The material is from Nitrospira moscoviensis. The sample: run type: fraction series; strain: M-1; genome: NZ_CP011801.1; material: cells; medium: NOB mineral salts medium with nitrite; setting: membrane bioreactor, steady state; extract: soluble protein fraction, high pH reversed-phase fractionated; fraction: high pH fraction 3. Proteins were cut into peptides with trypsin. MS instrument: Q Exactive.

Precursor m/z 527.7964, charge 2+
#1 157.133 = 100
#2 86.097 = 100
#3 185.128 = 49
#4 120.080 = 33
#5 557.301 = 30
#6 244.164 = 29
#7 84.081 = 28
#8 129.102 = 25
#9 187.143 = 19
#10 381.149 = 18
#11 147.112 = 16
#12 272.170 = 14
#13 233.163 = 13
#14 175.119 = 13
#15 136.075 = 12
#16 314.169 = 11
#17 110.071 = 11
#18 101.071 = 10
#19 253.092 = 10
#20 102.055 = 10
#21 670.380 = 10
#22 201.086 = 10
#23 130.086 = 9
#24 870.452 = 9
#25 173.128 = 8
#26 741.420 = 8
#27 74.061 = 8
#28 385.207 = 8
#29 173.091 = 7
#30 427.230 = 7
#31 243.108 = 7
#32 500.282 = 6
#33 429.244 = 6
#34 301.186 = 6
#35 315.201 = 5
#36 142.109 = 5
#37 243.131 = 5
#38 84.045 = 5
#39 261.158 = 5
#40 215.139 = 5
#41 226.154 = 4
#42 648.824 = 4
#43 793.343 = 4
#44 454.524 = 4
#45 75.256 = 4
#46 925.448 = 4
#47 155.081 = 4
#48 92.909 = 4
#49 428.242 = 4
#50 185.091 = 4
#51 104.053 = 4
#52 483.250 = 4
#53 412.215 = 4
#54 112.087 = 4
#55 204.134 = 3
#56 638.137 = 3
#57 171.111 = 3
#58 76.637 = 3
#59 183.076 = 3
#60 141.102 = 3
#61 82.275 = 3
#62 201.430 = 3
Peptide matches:
  AIEAIGANAPK [almost certain, 99%]
Modifications: none; Formula: C46H79N13O15; Theoretical neutral mass: 1053.5819 Da; Share of listed intensity explained: 66%; Backbone bonds with an ion: 9 of 10; Protein: threonine-phosphate decarboxylase (cobD, A0A0K2GBD4); Taxon: Nitrospira moscoviensis; Neutral mass: 1053.578 Da
Annotation:
#1 157.133 = 100 = a2
#2 86.097 = 100 = imm(L/I)
#3 185.128 = 49 = b2
#4 120.080 = 33 = ?
#5 557.301 = 30 = y6
#6 244.164 = 29 = y2
#7 84.081 = 28 = imm(K-NH3)
#8 129.102 = 25 = y1-H2O
#9 187.143 = 19 = ?
#10 381.149 = 18 = ?
#11 147.112 = 16 = y1
#12 272.170 = 14 = ?
#13 233.163 = 13 = ?
#14 175.119 = 13 = ?
#15 136.075 = 12 = ?
#16 314.169 = 11 = b3
#17 110.071 = 11 = ?
#18 101.071 = 10 = ?
#19 253.092 = 10 = ?
#20 102.055 = 10 = imm(E)
#21 670.380 = 10 = y7
#22 201.086 = 10 = internal EA
#23 130.086 = 9 = y1-NH3
#24 870.452 = 9 = ?
#25 173.128 = 8 = ?
#26 741.420 = 8 = y8
#27 74.061 = 8 = ?
#28 385.207 = 8 = b4
#29 173.091 = 7 = internal EA-CO
#30 427.230 = 7 = ?
#31 243.108 = 7 = internal GAN
#32 500.282 = 6 = y5
#33 429.244 = 6 = y4
#34 301.186 = 6 = ?
#35 315.201 = 5 = y3
#36 142.109 = 5 = ?
#37 243.131 = 5 = internal IE
#38 84.045 = 5 = imm(E-H2O)
#39 261.158 = 5 = ?
#40 215.139 = 5 = internal IE-CO
#41 226.154 = 4 = y2-H2O
#42 648.824 = 4 = ?
#43 793.343 = 4 = ?
#44 454.524 = 4 = ?
#45 75.256 = 4 = ?
#46 925.448 = 4 = ?
#47 155.081 = 4 = ?
#48 92.909 = 4 = ?
#49 428.242 = 4 = ?
#50 185.091 = 4 = ?
#51 104.053 = 4 = ?
#52 483.250 = 4 = y5-NH3
#53 412.215 = 4 = y4-NH3
#54 112.087 = 4 = ?
#55 204.134 = 3 = ?
#56 638.137 = 3 = ?
#57 171.111 = 3 = internal IG
#58 76.637 = 3 = ?
#59 183.076 = 3 = internal EA-H2O
#60 141.102 = 3 = ?
#61 82.275 = 3 = ?
#62 201.430 = 3 = ?